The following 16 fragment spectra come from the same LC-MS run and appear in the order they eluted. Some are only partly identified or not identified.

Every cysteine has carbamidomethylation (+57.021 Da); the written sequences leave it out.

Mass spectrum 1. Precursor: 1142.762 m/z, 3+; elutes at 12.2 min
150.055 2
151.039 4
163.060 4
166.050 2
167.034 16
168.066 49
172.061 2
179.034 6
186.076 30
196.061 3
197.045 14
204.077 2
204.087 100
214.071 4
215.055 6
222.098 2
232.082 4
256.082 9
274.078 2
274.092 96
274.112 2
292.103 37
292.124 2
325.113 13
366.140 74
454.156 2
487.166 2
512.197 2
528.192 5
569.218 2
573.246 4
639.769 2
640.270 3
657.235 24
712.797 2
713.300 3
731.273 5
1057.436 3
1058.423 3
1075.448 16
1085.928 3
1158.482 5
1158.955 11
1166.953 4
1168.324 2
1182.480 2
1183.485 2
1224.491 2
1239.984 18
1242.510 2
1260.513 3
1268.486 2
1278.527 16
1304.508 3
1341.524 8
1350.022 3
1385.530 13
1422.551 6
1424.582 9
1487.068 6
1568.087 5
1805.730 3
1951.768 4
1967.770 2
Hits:
* N(HexNAc4Hex5Fuc1NeuAc2)TTGEHCEK [very likely, 90%]
Molecular formula: C131H212N20O83S; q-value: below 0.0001
Peak labels: 168.066 ox HexNAc-2H2O, 186.076 ox HexNAc-H2O, 204.087 ox HexNAc, 274.092 ox NeuAc-H2O, 292.103 ox NeuAc, 366.140 ox HexHexNAc, 512.197 ox HexHexNAcFuc, 528.192 ox Hex2HexNAc, 573.246 y4, 639.769 Y1++, 640.270 b6, 657.235 ox HexHexNAcNeuAc, 712.797 Y1+Fuc++, 713.300 Y1+Fuc++ iso1, 1075.448 Y0, 1278.527 Y1, 1424.582 Y1+Fuc, 1805.730 Y4, 1967.770 Y5

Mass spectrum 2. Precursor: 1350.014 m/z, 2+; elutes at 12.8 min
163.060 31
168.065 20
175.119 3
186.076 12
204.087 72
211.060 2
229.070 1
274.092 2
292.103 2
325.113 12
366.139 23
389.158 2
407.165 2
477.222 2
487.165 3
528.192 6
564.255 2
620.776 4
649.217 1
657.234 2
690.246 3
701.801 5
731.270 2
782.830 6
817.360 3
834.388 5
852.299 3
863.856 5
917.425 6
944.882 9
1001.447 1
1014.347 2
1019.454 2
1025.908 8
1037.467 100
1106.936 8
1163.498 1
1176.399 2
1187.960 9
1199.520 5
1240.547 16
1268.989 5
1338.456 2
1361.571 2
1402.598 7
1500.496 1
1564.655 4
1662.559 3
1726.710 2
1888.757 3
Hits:
* GNVSACAR plus an N-glycan near 1865 Da; its composition is open [very likely, 90%]
Peak labels: 168.065 ox HexNAc-2H2O, 175.119 y1, 186.076 ox HexNAc-H2O, 204.087 ox HexNAc, 366.139 ox HexHexNAc, 389.158 y3-NH3, 477.222 y4, 528.192 ox Hex2HexNAc, 564.255 y5, 620.776 Y2++, 701.801 Y3++, 782.830 Y4++, 834.388 Y0, 863.856 Y5++, 1037.467 Y1, 1240.547 Y2, 1402.598 Y3, 1564.655 Y4, 1726.710 Y5

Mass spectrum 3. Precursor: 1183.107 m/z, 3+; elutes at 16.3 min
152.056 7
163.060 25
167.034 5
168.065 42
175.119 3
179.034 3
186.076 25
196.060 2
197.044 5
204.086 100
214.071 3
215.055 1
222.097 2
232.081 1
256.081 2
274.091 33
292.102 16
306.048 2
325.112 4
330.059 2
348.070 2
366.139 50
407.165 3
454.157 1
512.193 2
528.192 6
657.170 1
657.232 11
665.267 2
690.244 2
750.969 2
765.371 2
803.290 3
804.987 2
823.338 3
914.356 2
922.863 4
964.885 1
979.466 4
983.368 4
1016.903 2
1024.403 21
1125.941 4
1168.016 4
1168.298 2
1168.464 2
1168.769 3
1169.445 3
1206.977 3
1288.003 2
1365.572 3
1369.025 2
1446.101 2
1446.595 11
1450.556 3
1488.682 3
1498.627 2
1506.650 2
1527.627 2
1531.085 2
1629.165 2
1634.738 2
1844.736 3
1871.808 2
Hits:
* FANNTEGQCGTCTNDR, glycosylated (about 1703 Da of glycan, composition uncertain) [very likely, 90%]
Peak labels: 168.065 ox HexNAc-2H2O, 175.119 y1, 186.076 ox HexNAc-H2O, 204.086 ox HexNAc, 366.139 ox HexHexNAc, 528.192 ox Hex2HexNAc, 665.267 y5, 750.969 Y2+++, 804.987 Y3+++, 823.338 y7, 922.863 Y0++, 983.368 y8, 1024.403 Y1++, 1125.941 Y2++, 1206.977 Y3++, 1288.003 Y4++, 1369.025 Y5++, 1844.736 Y0

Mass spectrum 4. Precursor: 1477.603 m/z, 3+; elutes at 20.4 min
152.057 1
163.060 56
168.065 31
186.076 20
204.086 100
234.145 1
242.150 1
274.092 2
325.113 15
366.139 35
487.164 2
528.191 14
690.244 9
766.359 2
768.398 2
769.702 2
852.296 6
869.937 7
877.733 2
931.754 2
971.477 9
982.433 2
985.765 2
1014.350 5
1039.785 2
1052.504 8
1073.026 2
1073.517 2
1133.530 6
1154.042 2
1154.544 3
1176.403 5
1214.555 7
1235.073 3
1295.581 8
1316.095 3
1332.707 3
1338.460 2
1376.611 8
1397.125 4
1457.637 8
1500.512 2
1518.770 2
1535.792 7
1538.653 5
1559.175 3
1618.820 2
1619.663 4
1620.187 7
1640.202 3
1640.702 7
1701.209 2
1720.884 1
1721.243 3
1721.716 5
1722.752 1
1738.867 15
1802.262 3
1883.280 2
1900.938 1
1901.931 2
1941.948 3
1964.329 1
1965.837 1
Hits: not identified

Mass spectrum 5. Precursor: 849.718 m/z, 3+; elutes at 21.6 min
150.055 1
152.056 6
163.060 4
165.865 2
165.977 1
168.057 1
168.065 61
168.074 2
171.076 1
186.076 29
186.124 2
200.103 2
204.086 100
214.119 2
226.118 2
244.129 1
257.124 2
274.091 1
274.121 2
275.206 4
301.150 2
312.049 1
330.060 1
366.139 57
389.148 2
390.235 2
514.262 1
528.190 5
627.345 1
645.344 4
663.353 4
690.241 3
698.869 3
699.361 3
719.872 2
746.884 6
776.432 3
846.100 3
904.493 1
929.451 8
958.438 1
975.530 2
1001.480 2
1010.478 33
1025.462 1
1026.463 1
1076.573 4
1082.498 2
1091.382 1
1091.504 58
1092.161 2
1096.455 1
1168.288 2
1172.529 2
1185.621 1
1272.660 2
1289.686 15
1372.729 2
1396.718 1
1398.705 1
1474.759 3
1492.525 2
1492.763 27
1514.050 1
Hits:
* N(HexNAc3Hex4)VTAQICIDKK [very likely, 90%]
Molecular formula: C102H175N19O53S; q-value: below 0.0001
Peak labels: 168.065 ox HexNAc-2H2O, 186.076 ox HexNAc-H2O, 186.124 a2, 200.103 AQ internal, 204.086 ox HexNAc, 214.119 b2, 244.129 DK internal, 274.121 IC internal, 275.206 y2, 301.150 TAQ internal, 366.139 ox HexHexNAc, 389.148 CID internal, 390.235 y3, 514.262 b5, 528.190 ox Hex2HexNAc, 627.345 b6, 645.344 y5-H2O, 663.353 y5, 746.884 Y1++, 776.432 y6, 904.493 y7, 929.451 Y3++, 975.530 y8, 1010.478 Y4++, 1076.573 y9, 1091.504 Y5++, 1289.686 Y0, 1492.763 Y1

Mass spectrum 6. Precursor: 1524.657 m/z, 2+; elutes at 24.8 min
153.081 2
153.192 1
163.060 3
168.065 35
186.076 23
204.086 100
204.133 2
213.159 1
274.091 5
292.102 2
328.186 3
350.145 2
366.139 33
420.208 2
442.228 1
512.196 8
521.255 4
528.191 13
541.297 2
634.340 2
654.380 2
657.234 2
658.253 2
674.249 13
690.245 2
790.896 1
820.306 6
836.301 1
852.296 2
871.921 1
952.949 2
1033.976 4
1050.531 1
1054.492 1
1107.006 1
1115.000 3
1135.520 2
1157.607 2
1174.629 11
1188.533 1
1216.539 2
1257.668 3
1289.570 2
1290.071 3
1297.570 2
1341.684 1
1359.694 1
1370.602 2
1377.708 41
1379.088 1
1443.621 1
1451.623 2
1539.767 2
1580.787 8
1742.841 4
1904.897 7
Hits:
* IVDVNLTSEGK with an N-glycan of about 1874 Da, composition not settled [very likely, 90%]
Peak labels: 168.065 ox HexNAc-2H2O, 186.076 ox HexNAc-H2O, 204.086 ox HexNAc, 204.133 y2, 213.159 b2, 328.186 b3, 366.139 ox HexHexNAc, 420.208 y4, 442.228 DVNL internal, 512.196 ox HexHexNAcFuc, 521.255 y5, 528.191 ox Hex2HexNAc, 541.297 b5, 634.340 y6, 654.380 b6, 790.896 Y2++, 871.921 Y3++, 952.949 Y4++, 1033.976 Y5++, 1174.629 Y0, 1377.708 Y1, 1580.787 Y2, 1742.841 Y3, 1904.897 Y4

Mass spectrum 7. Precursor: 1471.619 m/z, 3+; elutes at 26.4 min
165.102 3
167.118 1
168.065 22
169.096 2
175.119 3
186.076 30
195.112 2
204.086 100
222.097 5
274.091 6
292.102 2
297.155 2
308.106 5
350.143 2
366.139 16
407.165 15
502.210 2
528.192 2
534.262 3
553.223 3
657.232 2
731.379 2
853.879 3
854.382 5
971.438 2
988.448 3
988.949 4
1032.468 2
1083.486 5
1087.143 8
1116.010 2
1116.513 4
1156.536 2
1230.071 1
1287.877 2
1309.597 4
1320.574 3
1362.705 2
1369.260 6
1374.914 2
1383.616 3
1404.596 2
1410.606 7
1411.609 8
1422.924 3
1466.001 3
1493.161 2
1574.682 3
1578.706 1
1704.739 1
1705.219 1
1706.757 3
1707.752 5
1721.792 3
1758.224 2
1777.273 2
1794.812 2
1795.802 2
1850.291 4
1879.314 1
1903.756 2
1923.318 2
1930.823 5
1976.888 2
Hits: none found

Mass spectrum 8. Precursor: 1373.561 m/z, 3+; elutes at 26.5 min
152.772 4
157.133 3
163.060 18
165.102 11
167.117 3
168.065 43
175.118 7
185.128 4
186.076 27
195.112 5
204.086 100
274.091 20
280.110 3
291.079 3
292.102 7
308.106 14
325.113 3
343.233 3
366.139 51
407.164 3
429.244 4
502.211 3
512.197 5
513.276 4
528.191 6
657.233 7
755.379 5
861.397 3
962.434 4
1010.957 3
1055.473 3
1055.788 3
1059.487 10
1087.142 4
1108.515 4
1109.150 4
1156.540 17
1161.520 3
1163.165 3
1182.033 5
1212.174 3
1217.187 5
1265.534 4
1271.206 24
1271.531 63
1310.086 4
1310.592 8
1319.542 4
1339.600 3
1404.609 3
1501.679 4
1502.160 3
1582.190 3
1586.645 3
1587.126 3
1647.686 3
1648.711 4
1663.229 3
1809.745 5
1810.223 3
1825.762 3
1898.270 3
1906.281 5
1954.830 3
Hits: no reliable match

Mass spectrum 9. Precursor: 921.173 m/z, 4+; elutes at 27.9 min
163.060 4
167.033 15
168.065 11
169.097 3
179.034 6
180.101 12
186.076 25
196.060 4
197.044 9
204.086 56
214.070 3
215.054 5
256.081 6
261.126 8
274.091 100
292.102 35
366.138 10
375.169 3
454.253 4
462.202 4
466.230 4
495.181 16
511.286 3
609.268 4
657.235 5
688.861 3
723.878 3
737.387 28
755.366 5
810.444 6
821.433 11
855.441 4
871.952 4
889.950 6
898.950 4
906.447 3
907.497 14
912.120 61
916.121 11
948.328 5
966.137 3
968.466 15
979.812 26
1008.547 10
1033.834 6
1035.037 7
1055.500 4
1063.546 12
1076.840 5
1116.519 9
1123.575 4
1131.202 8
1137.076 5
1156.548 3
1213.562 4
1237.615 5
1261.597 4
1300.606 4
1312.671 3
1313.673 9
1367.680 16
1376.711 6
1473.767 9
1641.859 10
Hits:
* IM(ox)NSFGPSAATPAPPGVDTPPPSRPEK with O-linked sugar of composition HexNAc1Hex1NeuAc2 (+947.323 Da); the site is not settled [very likely, 90%]
Peak labels: 168.065 ox HexNAc-2H2O, 169.097 PA internal, 186.076 ox HexNAc-H2O, 204.086 ox HexNAc, 261.126 b2, 274.091 ox NeuAc-H2O, 292.102 ox NeuAc, 366.138 ox HexHexNAc, 375.169 b3, 454.253 y8++, 462.202 b4, 466.230 PPGVD internal, 609.268 b5, 657.235 ox HexHexNAcNeuAc, 688.861 y13++, 737.387 y14++, 810.444 y7, 821.433 y16++, 871.952 y17++, 907.497 y8, 912.120 Y0+++, 979.812 Y1+++, 1008.547 y9, 1035.037 y21++, 1063.546 y22++, 1123.575 y10, 1137.076 y23++, 1237.615 y25++, 1261.597 b13, 1367.680 Y0++, 1376.711 y13, 1473.767 y14, 1641.859 y16

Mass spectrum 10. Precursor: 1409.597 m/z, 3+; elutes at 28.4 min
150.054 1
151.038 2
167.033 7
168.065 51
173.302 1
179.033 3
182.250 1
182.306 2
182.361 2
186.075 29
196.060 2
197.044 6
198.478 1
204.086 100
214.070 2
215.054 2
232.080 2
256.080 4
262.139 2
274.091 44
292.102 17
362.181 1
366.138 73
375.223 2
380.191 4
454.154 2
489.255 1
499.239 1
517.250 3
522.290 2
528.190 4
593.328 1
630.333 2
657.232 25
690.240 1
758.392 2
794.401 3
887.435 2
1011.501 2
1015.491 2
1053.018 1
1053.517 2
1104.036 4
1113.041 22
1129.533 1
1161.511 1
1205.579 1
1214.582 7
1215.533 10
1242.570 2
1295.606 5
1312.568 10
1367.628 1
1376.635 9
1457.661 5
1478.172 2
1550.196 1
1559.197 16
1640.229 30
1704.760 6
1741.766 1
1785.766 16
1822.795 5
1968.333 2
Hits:
* ELHHLQEQN(HexNAc4Hex5NeuAc2)VSNAFLDK [very likely, 90%]
Molecular formula: C172H272N32O90; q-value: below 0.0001
Peak labels: 168.065 ox HexNAc-2H2O, 186.075 ox HexNAc-H2O, 204.086 ox HexNAc, 262.139 y2, 274.091 ox NeuAc-H2O, 292.102 ox NeuAc, 362.181 b3-H2O, 366.138 ox HexHexNAc, 375.223 y3, 380.191 b3, 489.255 a4, 499.239 b4-H2O, 517.250 b4, 522.290 y4, 528.190 ox Hex2HexNAc, 593.328 y5, 630.333 b5, 657.232 ox HexHexNAcNeuAc, 758.392 b6, 794.401 y7, 887.435 b7, 1011.501 Y0++, 1015.491 b8, 1113.041 Y1++, 1129.533 b9, 1214.582 Y2++, 1295.606 Y3++, 1376.635 Y4++, 1457.661 Y5++

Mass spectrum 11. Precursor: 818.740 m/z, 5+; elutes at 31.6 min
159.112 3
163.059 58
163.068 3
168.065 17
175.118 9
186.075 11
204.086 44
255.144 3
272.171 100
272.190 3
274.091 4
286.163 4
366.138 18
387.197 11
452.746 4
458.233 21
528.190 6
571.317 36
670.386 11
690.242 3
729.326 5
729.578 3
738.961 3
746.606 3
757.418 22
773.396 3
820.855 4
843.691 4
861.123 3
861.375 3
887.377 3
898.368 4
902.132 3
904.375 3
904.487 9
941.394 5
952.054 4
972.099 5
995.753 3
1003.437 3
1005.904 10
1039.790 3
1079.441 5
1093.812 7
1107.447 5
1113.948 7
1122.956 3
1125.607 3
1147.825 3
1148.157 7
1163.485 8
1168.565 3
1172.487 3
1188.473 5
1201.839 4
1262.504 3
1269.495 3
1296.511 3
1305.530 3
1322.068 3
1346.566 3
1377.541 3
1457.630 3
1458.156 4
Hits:
* HNNDTQHIWESDSNEFSVIADPR with an N-glycan of about 1378 Da, composition not settled [very likely, 90%]
Peak labels: 168.065 ox HexNAc-2H2O, 175.118 y1, 186.075 ox HexNAc-H2O, 204.086 ox HexNAc, 255.144 y2-NH3, 272.171 y2, 286.163 y5++, 366.138 ox HexHexNAc, 387.197 y3, 452.746 y8++, 458.233 y4, 528.190 ox Hex2HexNAc, 571.317 y5, 670.386 y6, 729.326 Y1++++, 729.578 Y1++++ iso1, 757.418 y7, 861.123 Y4++++, 861.375 Y4++++ iso1, 904.487 y8, 972.099 Y1+++, 1039.790 Y2+++, 1093.812 Y3+++, 1147.825 Y4+++, 1148.157 Y4+++ iso1, 1201.839 Y5+++, 1457.630 Y1++

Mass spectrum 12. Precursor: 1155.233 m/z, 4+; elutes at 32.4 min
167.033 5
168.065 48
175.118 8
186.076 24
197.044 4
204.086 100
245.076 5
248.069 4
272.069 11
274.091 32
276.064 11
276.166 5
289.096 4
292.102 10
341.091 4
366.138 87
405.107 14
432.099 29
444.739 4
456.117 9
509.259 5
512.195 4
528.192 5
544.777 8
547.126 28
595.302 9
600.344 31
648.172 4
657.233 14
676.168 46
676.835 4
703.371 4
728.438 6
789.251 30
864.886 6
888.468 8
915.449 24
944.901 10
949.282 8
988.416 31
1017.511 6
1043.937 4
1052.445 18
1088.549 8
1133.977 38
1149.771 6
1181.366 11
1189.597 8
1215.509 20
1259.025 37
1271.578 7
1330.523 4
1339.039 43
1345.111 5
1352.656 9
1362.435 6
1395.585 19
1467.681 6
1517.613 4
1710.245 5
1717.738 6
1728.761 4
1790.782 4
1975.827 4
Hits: no confident match

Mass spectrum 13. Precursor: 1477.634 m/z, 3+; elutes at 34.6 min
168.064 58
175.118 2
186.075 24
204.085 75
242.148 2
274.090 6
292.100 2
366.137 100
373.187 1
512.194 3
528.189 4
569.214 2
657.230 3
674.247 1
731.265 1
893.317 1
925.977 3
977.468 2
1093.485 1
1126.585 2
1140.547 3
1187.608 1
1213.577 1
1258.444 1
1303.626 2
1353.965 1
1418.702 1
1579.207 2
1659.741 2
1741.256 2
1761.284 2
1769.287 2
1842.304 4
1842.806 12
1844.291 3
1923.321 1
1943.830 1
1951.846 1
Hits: no confident match

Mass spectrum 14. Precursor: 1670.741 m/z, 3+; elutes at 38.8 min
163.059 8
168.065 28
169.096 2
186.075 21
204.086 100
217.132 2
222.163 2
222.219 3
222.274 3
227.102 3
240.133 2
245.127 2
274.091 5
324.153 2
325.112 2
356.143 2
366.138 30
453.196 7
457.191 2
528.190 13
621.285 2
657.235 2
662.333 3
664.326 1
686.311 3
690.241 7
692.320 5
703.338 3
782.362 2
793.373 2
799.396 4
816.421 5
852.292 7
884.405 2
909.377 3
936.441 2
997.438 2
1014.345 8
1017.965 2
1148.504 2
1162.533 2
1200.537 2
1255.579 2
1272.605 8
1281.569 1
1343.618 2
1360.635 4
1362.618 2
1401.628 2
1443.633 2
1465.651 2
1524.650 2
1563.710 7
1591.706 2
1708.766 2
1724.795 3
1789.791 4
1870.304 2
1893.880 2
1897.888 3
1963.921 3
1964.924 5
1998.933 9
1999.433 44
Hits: no reliable match

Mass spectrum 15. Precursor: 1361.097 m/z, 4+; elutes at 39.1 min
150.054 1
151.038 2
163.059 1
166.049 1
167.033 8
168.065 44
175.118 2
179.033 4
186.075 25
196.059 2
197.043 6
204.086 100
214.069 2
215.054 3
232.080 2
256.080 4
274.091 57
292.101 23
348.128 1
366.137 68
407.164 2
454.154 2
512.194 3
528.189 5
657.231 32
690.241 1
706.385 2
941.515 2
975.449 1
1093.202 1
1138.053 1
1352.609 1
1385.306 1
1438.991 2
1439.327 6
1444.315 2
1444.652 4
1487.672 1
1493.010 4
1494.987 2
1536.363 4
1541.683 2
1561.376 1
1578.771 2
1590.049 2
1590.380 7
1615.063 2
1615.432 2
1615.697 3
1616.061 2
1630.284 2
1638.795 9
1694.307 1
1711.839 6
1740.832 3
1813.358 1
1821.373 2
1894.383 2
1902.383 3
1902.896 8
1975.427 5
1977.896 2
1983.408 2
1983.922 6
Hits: unknown

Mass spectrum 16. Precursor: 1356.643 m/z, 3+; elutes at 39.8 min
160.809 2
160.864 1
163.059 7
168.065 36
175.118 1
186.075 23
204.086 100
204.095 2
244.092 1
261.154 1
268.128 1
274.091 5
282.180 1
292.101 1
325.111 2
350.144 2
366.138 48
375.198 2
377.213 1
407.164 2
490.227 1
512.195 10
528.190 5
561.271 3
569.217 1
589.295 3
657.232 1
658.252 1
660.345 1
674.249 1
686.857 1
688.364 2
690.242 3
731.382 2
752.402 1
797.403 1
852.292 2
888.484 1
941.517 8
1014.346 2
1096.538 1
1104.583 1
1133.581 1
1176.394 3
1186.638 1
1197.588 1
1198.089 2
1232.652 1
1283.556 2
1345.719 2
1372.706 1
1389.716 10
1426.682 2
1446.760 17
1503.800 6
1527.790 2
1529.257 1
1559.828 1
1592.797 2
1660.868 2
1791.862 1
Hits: unassigned

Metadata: Digestion was done with trypsin. The fragments were produced by HCD.